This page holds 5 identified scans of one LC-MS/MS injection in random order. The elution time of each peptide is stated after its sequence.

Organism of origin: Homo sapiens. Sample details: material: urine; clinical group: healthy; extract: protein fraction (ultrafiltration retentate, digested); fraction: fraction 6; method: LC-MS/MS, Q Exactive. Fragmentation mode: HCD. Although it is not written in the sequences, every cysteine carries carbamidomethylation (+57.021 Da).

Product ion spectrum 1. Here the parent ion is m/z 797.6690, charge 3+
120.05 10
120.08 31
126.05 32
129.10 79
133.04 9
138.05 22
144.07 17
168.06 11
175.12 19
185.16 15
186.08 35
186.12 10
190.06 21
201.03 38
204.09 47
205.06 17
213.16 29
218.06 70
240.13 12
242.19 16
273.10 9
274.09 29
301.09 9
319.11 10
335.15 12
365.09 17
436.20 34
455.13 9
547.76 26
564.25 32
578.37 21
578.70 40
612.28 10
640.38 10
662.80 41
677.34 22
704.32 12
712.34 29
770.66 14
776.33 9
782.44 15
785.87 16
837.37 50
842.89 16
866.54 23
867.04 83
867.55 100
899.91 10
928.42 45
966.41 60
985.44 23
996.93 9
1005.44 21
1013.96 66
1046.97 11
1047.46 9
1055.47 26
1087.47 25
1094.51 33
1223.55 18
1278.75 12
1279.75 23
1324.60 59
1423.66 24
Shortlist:
- GCM(+15.99)GNGNNFVTEKECLQTCR [confident, 99%]
Peaks accounted for:
immonium F 120.08
immonium C(cam) 133.04
y1+ 175.12
a2+ 190.06
internal M(+15.99)G 205.06
b2+ 218.06
b3-CH4SO+ 301.09
internal M(+15.99)GN 319.11
y2+ 335.15
b3+ 365.09
y3+ 436.20
y8++ 547.76
y4+ 564.25
y9++ 612.28
y10++ 662.80
y5+ 677.34
y11++ 712.34
parent-CH4SO+++ 776.33
y12++ 785.87
y6+ 837.37
y13++ 842.89
y14++ 899.91
y15++ 928.42
y7+ 966.41
y16++ 985.44
y17-NH3++ 1005.44
y17++ 1013.96
y18-CH4SO++ 1055.47
y18++ 1087.47
y8+ 1094.51
y9+ 1223.55
y10+ 1324.60
y11+ 1423.66
RT: 22.6 min

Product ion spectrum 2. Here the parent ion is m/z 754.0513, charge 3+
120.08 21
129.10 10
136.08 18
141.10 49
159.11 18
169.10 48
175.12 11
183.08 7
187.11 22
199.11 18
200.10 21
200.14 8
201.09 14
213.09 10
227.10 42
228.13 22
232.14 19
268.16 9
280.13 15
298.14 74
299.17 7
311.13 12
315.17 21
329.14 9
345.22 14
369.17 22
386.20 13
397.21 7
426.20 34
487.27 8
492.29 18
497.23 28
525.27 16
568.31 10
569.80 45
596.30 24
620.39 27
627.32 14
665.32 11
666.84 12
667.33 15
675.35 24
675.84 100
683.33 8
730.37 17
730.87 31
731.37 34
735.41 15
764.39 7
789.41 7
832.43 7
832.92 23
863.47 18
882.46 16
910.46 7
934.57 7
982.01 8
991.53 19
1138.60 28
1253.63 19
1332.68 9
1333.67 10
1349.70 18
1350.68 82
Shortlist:
- APEAQVSVQPN(+0.98)FQQDKFLGR [confident, 99%]
Peaks accounted for:
immonium F 120.08
a2+ 141.10
internal VS-CO 159.11
b2+ 169.10
y1+ 175.12
internal EA-H2O 183.08
internal VS 187.11
internal PE-CO 199.11
internal AQ 200.10
internal QV-CO 200.14
internal EA 201.09
internal PN(+0.98) 213.09
internal PE 227.10
internal QV 228.13
y2+ 232.14
b3-H2O+ 280.13
b3+ 298.14
internal AQV 299.17
internal EAQ-H2O 311.13
internal QVS 315.17
internal EAQ 329.14
y3+ 345.22
b4+ 369.17
internal AQVS 386.20
internal PEAQ 426.20
y8-H2O++ 487.27
y4+ 492.29
b5+ 497.23
internal PEAQV 525.27
a6+ 568.31
y9++ 569.80
b6+ 596.30
y5+ 620.39
y10++ 627.32
b7-H2O+ 665.32
y11-H2O++ 666.84
y11-NH3++ 667.33
y11++ 675.84
b7+ 683.33
y19+++ 730.37
y12-H2O++ 730.87
y12-H2O++ 13C 731.37
y6+ 735.41
b8-H2O+ 764.39
y13++ 789.41
y14++ 832.92
y7+ 863.47
y15++ 882.46
b9+ 910.46
y17++ 982.01
y8+ 991.53
y9+ 1138.60
y10+ 1253.63
y11+ 1350.68
RT: 31.2 min

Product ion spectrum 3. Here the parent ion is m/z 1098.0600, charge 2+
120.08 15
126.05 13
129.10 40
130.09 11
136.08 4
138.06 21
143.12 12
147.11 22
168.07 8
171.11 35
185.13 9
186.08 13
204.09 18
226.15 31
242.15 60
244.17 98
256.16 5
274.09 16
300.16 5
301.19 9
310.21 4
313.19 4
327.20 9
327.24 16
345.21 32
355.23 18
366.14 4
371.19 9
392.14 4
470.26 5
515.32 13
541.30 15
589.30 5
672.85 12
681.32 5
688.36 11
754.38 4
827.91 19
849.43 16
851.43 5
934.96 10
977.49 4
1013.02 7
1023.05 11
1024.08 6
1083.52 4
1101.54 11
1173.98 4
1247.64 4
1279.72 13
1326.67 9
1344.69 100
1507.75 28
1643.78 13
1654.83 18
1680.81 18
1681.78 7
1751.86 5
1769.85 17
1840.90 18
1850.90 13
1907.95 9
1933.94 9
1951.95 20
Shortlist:
- AVALADFYPFGAERGDAVTPK [confident, 99%]
Peaks accounted for:
immonium F 120.08
y1-H2O+ 129.10
y1-NH3+ 130.09
immonium Y 136.08
a2+ 143.12
y1+ 147.11
b2+ 171.11
internal AL 185.13
y2-H2O+ 226.15
b3+ 242.15
y2+ 244.17
internal ALA 256.16
internal LAD 300.16
y3-H2O+ 327.20
a4+ 327.24
y3+ 345.21
b4+ 355.23
internal ALAD 371.19
y5+ 515.32
b6+ 541.30
y13++ 672.85
b7+ 688.36
y14++ 754.38
y15++ 827.91
b8+ 851.43
y18++ 977.49
y19++ 1013.02
y12+ 1247.64
y13-H2O+ 1326.67
y13+ 1344.69
y14+ 1507.75
y15+ 1654.83
b16+ 1680.81
b17+ 1751.86
y16+ 1769.85
y17+ 1840.90
b18+ 1850.90
b19-H2O+ 1933.94
b19+ 1951.95
RT: 39.8 min

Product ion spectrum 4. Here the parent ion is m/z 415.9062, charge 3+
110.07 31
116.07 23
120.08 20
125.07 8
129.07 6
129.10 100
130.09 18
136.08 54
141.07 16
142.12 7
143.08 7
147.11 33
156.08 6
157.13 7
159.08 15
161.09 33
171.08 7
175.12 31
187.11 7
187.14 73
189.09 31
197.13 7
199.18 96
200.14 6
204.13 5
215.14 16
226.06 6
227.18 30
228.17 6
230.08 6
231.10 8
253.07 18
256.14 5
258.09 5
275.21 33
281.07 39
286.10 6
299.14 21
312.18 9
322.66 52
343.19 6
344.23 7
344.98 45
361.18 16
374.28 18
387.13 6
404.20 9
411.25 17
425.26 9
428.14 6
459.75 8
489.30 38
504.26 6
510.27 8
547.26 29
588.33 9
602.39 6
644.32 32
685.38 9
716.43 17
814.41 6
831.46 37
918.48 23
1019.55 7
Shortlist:
- ILTSN(+0.98)NIDVKK [confident, 98%]
Peaks accounted for:
y1-H2O+ 129.10
y1-NH3+ 130.09
y1+ 147.11
a2+ 199.18
b2+ 227.18
y2+ 275.21
y3+ 374.28
y8++ 459.75
y4+ 489.30
y9++ 510.27
y5+ 602.39
b6+ 644.32
y6+ 716.43
y7+ 831.46
y8+ 918.48
y9+ 1019.55
RT: 20.4 min

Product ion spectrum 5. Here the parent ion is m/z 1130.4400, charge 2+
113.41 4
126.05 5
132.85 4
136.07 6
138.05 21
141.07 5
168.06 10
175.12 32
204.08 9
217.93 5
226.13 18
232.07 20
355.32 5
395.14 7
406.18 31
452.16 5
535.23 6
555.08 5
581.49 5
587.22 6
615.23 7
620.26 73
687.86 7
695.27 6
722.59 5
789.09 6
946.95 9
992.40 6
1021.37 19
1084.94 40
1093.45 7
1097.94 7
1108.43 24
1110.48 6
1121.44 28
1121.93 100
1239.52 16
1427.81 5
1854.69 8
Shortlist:
- CAYGYYQDETTGRCEACR [probable, 90%]
Peaks accounted for:
immonium Y 136.07
y1+ 175.12
a2+ 204.08
b2+ 232.07
b3+ 395.14
y3+ 406.18
b4+ 452.16
y4+ 535.23
a5+ 587.22
b5+ 615.23
y10++ 620.26
y5+ 695.27
y8-NH3+ 992.40
b8+ 1021.37
y9-NH3+ 1093.45
y9+ 1110.48
parent-H2O++ 1121.44
parent-NH3++ 1121.93
y10+ 1239.52
b15+ 1854.69
RT: 20.4 min